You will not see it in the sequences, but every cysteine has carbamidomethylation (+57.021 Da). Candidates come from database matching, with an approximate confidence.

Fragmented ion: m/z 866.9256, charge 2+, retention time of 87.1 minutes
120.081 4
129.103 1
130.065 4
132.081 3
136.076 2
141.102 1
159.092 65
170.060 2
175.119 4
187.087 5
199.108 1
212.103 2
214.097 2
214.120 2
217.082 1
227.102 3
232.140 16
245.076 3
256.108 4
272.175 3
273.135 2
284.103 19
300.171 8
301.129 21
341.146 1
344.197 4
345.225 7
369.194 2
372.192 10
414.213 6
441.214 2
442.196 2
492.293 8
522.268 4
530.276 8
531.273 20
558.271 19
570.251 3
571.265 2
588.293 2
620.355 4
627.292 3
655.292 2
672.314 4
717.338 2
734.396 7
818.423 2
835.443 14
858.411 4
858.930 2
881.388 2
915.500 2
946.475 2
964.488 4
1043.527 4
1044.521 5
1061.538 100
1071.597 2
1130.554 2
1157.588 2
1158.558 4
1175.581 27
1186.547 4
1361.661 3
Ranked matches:
  (pyro)-QFLWNPETNQFLGR (very high, 99%)
PTMs: cyclisation to pyroglutamate on the N-terminus
Elemental formula: C81H113N21O22
Monoisotopic mass: 1731.8369 Da
Precursor error: -0.1 ppm
Explained intensity: 85%
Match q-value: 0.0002
Annotation:
120.081 imm(F)
159.092 imm(W)
175.119 y1
199.108 internal-PE-CO
212.103 internal-NP
227.102 internal-PE
232.140 y2
272.175 internal-LW-CO
273.135 internal-WN-CO
300.171 internal-LW
301.129 internal-WN
341.146 internal-NPE
344.197 a3
345.225 y3
372.192 b3
414.213 internal-LWN
442.196 internal-NPET
492.293 y4
522.268 y9-H2O^2
530.276 a4
531.273 y9^2
558.271 b4
570.251 internal-PETNQ
588.293 y10^2
620.355 y5
655.292 b5-NH3
672.314 b5
734.396 y6
818.423 y7-NH3
835.443 y7
858.411 prec-NH3^2
881.388 b7-NH3
946.475 y8-H2O
964.488 y8
1043.527 y9-H2O
1044.521 y9-NH3
1061.538 y9
1158.558 y10-NH3
1175.581 y10
1361.661 y11

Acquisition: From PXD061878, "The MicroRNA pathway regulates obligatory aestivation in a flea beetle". Taxonomy: Psylliodes chrysocephalus. Recorded for this sample: material: whole body, adult females (pool of 4). The peptides result from digestion with trypsin. How were the spectra acquired? On Q Exactive, using HCD.